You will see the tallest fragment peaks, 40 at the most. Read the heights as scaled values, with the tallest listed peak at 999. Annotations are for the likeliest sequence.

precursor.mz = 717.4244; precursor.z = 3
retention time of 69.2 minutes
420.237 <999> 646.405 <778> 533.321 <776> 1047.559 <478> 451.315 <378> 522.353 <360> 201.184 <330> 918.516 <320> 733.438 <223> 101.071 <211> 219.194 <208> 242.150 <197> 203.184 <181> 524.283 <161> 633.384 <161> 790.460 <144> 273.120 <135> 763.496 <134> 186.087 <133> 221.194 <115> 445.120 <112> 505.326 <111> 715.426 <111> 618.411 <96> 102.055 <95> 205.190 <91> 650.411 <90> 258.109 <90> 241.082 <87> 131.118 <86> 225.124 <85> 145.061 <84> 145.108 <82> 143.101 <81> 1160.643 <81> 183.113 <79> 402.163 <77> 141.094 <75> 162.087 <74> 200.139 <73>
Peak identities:
m/z 101.071: Imm-Q
m/z 102.055: Imm-E
m/z 145.061: internal-SG
m/z 186.087: internal-GQ
m/z 242.150: internal-LQ
m/z 258.109: internal-QE
m/z 273.120: internal-SGQ
m/z 402.163: internal-SGQE
m/z 420.237: b1
m/z 451.315: y1
m/z 505.326: a2
m/z 522.353: y2
m/z 533.321: b2
m/z 618.411: a3
m/z 633.384: y3-NH3
m/z 646.405: b3
m/z 650.411: y3
m/z 715.426: b4-H2O
m/z 733.438: b4
m/z 763.496: y4
m/z 790.460: b5
m/z 918.516: b6
m/z 1047.559: b7
m/z 1160.643: b8
Potential peptides: {"(+304.21)-DIISGQELQVLQAK(+304.21)": "secure"}
Intensity explained: 77%; Cleavages seen: 12 of 13

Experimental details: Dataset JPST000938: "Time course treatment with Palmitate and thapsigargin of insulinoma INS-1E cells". The sample comes from Rattus rattus. Conditions of this sample: material: INS-1E insulinoma cells; strain: INS-1E. Protease used: trypsin. The instrument in this experiment was LTQ Orbitrap Velos; ions were fragmented by HCD.